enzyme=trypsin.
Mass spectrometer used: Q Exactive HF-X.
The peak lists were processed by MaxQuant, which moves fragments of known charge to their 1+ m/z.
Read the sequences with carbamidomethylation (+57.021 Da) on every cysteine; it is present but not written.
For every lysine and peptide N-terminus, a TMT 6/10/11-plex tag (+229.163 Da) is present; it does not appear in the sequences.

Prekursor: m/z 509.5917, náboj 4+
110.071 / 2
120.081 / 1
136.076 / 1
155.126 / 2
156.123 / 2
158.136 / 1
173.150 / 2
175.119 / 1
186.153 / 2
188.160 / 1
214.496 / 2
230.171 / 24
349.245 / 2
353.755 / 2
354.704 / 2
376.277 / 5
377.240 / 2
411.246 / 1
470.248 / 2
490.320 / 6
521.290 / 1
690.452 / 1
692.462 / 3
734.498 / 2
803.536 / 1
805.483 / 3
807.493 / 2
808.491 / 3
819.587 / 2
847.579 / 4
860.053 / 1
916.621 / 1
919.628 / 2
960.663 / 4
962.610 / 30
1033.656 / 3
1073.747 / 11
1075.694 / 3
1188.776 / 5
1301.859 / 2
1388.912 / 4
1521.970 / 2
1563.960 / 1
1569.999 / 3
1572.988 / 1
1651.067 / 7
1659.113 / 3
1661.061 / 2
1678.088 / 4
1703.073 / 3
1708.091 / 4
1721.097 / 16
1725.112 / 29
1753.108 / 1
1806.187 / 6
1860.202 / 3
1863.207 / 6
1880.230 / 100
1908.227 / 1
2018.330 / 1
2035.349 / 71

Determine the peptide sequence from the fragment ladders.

The precursor ion at m/z 509.5917 carries charge 4+, so its neutral mass is 2034.338 Da.

y ladder, read from the C-terminal end, beginning with water plus a proton (19.018):
y1 376.277: +357.259 = K(+229.16)
y2 490.320: +114.043 = N
y4 960.663: +470.343 = a gap that could be K(+229.16) + L/I
y5 1073.747: +113.084 = L/I
y7 1301.859: +228.112 = a gap that could be D + L/I, or E + V, or M + P
y8 1659.113: +357.254 = K(+229.16)
Mass difference, last y ion to MH+: 376.23 = F with the terminal +229.16

With a proton (1.007) as the starting point, the b ladder from the N-terminus reads:
b1 377.240: +376.233 = F with the terminal +229.16
b2 734.498: +357.258 = K(+229.16)
b3 847.579: +113.081 = L/I
b4 962.610: +115.031 = D
b5 1075.694: +113.084 = L/I
b6 1188.776: +113.082 = L/I
Last b ion to whole peptide (MH+, less water): 828.56 = residues not identified by this step

From b 1188.776, y 490.320 and the neutral mass: 357.26 = K(+229.16)

So the match is FKLDILKNK, and its mass works out to 2034.338 Da. The steps do not tell L from I, so the letters chosen there are not shown by the ladders.

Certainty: 99%
Assignments: 120.081 = imm(F) | 230.171 = whole tag | 349.245 = a1 | 376.277 = y1 | 377.240 = b1 | 490.320 = y2 | 734.498 = b2 | 819.587 = a3 | 847.579 = b3 | 960.663 = y4 | 962.610 = b4 | 1073.747 = y5 | 1075.694 = b5 | 1188.776 = b6 | 1301.859 = y7 | 1659.113 = y8 | 2035.349 = parent